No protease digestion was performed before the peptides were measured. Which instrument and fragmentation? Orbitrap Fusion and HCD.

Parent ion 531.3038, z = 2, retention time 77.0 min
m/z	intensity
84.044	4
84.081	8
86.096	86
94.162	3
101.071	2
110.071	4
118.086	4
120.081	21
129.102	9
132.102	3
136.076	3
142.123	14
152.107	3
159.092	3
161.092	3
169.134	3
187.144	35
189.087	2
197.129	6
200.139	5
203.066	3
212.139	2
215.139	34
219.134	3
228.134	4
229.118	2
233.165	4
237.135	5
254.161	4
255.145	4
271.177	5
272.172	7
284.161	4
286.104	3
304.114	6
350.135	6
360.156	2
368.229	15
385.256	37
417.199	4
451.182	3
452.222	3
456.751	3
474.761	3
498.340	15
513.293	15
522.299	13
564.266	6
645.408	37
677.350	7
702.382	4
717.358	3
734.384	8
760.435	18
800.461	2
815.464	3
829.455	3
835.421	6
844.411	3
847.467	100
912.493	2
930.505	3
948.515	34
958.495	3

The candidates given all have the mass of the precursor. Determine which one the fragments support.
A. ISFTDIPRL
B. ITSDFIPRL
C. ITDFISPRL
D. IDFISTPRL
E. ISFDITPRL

Option: B; peptide: ITSDFIPRL. Series b and y, matched ions: 8 for A, 13 for B, 8 for C, 7 for D and 6 for E.

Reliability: 0.99
Fragment assignments: imm L/I at 86.10, imm F at 120.08, y1 at 132.10, int TS-CO at 161.09, a2 at 187.14, int TS at 189.09, b2-H2O at 197.13, int SD at 203.07, b2 at 215.14, int PR at 254.16, y2-NH3 at 271.18, b3-H2O at 284.16, int TSD-H2O at 286.10, int TSD at 304.11, int SDF at 350.14, y3-NH3 at 368.23, y3 at 385.26, b4 at 417.20, int TSDF at 451.18, b8-H2O^2+ at 456.75, y8^2+ at 474.76, y4 at 498.34, precursor-H2O^2+ at 522.30, b5 at 564.27, y5 at 645.41, b6 at 677.35, y6 at 760.44, y7-H2O at 829.46, y7 at 847.47, b8-H2O at 912.49, b8 at 930.51, y8 at 948.52